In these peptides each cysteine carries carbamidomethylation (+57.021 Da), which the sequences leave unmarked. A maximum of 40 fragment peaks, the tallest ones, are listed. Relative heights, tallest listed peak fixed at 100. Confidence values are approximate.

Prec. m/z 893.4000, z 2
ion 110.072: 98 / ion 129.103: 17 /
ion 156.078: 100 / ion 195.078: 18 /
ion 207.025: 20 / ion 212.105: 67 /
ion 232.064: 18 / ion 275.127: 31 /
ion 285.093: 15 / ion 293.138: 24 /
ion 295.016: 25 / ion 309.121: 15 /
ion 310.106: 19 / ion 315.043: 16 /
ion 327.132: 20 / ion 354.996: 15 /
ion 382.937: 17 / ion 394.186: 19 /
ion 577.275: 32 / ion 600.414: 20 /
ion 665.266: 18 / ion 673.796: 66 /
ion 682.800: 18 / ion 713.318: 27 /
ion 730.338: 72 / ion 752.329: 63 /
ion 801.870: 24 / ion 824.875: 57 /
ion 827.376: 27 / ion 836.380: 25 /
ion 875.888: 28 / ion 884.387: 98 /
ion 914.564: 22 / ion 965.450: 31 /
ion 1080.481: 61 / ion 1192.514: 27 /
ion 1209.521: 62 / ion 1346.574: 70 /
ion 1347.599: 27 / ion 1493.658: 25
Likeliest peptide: NPDLHEDNVTEQTHH
ID confidence: 99%
Modifications: none
Formula: C73H108N24O29
Mass error: +7.9 ppm
Explained intensity: 72%
Bonds covered: 11 of 14
Protein: SWI/SNF complex subunit SMARCC2 (SMARCC2, Q8TAQ2)
Measured neutral mass: 1784.785 Da
Labelled peaks: 156.078: y1+ | 884.387: precursor-H2O++ | 110.072: immonium H | 730.338: y12++ | 1346.574: y11+ | 212.105: b2+ | 673.796: y11++ | 752.329: y6+ | 1209.521: y10+ | 1080.481: y9+ | 577.275: b5+ | 965.450: y8+ | 275.127: y2-H2O+ | 827.376: y14-H2O++ | 1493.658: b13+ | 836.380: y14++ | 293.138: y2+ | 327.132: b3+ | 394.186: y3+ | 310.106: b3-NH3+ | 195.078: b2-NH3+ | 309.121: b3-H2O+

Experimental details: The sample derives from Homo sapiens. Fragmented by HCD.